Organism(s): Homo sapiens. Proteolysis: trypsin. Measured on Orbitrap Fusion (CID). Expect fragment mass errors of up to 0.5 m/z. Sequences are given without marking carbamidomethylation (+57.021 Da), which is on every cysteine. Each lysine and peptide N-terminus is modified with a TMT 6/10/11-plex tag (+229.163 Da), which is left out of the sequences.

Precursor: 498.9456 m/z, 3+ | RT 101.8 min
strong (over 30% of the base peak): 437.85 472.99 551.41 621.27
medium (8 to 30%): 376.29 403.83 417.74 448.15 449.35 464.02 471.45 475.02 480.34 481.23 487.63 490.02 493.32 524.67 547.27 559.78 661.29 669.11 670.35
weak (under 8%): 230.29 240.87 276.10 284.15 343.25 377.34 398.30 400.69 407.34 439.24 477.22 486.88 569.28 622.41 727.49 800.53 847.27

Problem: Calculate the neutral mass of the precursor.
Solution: The calculation (m/z − 1.00728) × 3 returns 1493.815 Da.

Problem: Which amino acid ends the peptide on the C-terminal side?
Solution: Arginine, written R.

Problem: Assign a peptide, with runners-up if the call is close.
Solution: IHAPWNVLCR - very strong

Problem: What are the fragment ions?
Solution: 240.87 is b2^2, 276.10 is b3^2, 343.25 is b1, 417.74 is b5^2, 448.15 is y3, 472.99 is y7^2, 475.02 is b6^2, 480.34 is b2, 524.67 is b7^2, 547.27 is y4, 551.41 is b3, 661.29 is y5, 847.27 is y6

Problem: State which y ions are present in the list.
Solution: y3, y4, y5, y6 and y7.